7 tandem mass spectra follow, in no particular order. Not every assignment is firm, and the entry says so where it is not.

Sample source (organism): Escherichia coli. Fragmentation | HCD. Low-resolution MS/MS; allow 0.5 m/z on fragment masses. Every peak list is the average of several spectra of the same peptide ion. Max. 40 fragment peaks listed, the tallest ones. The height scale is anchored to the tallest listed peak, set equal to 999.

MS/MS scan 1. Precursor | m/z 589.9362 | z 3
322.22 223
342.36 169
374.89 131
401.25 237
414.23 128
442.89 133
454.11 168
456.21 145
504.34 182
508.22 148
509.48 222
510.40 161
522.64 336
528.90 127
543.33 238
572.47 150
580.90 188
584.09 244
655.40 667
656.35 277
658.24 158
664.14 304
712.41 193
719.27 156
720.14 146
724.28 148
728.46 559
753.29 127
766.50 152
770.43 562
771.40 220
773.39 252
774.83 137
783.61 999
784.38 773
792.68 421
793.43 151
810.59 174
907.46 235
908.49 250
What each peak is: 322.22 -> y2; 508.22 -> y4; 528.90 -> y12(3+); 655.40 -> y5; 656.35 -> y5 iso1; 664.14 -> y10(2+); 724.28 -> b12(2+); 728.46 -> y11(2+); 770.43 -> y6; 771.40 -> y6 iso1; 792.68 -> y12(2+); 907.46 -> y7
Candidate: ALQEC(cam)MQHN(deam)FSVFR
Certainty: 99%

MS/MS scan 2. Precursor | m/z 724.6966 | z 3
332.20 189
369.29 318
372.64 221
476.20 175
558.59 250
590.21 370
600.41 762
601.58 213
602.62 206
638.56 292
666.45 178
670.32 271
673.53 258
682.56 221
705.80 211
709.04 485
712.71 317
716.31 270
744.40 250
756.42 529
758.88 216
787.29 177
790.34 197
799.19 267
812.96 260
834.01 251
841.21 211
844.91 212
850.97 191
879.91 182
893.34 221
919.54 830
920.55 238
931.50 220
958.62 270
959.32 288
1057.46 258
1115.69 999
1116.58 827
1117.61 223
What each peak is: 476.20 -> b4; 558.59 -> y10(2+); 590.21 -> b5; 600.41 -> y5; 601.58 -> y5 iso1; 670.32 -> b6-17; 709.04 -> b13(2+); 716.31 -> a7; 744.40 -> b7; 756.42 -> y7; 919.54 -> y8; 920.55 -> y8 iso1; 1057.46 -> b10; 1115.69 -> y10; 1116.58 -> y10 iso1
Candidate: M(ox)AQENPGVDVPVYGVPINTR
Certainty: 80%
Lower-ranked matches: M(ox)AQENPGVN(deam)VPVYGVPINTR [10%]

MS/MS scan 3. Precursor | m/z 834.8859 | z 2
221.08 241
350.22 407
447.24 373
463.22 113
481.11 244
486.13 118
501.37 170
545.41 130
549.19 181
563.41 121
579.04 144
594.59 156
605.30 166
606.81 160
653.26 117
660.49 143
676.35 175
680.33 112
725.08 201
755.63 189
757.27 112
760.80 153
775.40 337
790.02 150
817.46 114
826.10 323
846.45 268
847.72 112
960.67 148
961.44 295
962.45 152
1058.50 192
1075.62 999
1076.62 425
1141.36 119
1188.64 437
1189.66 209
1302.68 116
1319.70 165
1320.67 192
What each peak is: 221.08 -> b2; 350.22 -> b3; 447.24 -> y4; 463.22 -> b4-18; 481.11 -> b4; 660.49 -> y12(2+); 676.35 -> y6; 680.33 -> a6; 725.08 -> y13(2+); 775.40 -> y7; 826.10 -> parent-18(2+); 846.45 -> y8; 961.44 -> y9; 962.45 -> y9 iso1; 1058.50 -> y10-17; 1075.62 -> y10; 1076.62 -> y10 iso1; 1188.64 -> y11; 1189.66 -> y11 iso1; 1302.68 -> y12-17; 1319.70 -> y12
Candidate: GYEMLNDAVNDSGKR
Certainty: 99%

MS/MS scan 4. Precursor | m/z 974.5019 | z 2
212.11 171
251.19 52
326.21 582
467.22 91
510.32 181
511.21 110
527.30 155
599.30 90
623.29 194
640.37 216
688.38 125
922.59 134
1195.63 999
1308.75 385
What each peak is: 510.32 -> b5-17; 527.30 -> b5; 623.29 -> b6-17; 640.37 -> b6; 922.59 -> y9; 1195.63 -> y12; 1308.75 -> y13
Candidate: AENPDLISGENSAAALL(+6)EK
Certainty: 60%

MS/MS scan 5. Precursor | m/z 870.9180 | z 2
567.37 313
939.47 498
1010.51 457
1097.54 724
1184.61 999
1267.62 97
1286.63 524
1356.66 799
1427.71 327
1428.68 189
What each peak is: 567.37 -> y5; 939.47 -> y9; 1010.51 -> y10; 1097.54 -> y11; 1184.61 -> y12; 1267.62 -> y13-18; 1356.66 -> y14; 1427.71 -> y15; 1428.68 -> y15 iso1
Candidate: ELAAATSSADEGASVAYK
Certainty: 90%

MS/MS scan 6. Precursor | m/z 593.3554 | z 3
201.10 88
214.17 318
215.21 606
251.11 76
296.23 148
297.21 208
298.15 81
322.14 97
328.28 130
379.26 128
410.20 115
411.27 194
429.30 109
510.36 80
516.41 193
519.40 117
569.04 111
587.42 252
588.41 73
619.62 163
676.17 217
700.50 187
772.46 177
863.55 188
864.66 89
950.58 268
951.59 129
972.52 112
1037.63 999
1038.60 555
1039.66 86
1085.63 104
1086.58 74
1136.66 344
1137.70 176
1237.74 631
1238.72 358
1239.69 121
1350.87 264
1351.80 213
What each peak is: 214.17 -> b2; 297.21 -> b3-18; 379.26 -> y3; 410.20 -> b4-18; 411.27 -> b4-17; 510.36 -> y9-18(2+); 516.41 -> y4; 519.40 -> y9(2+); 569.04 -> y10(2+); 587.42 -> y5; 588.41 -> y5 iso1; 619.62 -> y11(2+); 676.17 -> y12(2+); 700.50 -> y6; 863.55 -> y7; 864.66 -> y7 iso1; 950.58 -> y8; 951.59 -> y8 iso1; 1037.63 -> y9; 1038.60 -> y9 iso1; 1136.66 -> y10; 1137.70 -> y10 iso1; 1237.74 -> y11; 1238.72 -> y11 iso1; 1350.87 -> y12; 1351.80 -> y12 iso1
Candidate: NVTIITVSSYIAHL(+6)LK
Certainty: 99%

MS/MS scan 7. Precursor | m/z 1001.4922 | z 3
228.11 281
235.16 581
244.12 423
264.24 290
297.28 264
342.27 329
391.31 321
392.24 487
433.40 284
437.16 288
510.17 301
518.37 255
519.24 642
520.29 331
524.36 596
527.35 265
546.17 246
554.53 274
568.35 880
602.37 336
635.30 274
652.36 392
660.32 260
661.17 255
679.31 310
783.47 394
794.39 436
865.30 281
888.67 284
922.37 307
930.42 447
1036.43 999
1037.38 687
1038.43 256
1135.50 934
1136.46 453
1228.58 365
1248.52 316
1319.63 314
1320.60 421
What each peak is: 235.16 -> b2; 433.40 -> b8(2+); 437.16 -> b4; 518.37 -> y4; 568.35 -> b11(2+); 660.32 -> b13(2+); 679.31 -> b6; 794.39 -> b7; 865.30 -> b8; 922.37 -> b9; 1036.43 -> b10; 1037.38 -> b10 iso1; 1135.50 -> b11; 1136.46 -> b11 iso1; 1248.52 -> b12; 1319.63 -> b13
Candidate: PHSDELDAGNVLAVENL(+6)NIAFMQDQQK
Certainty: 90%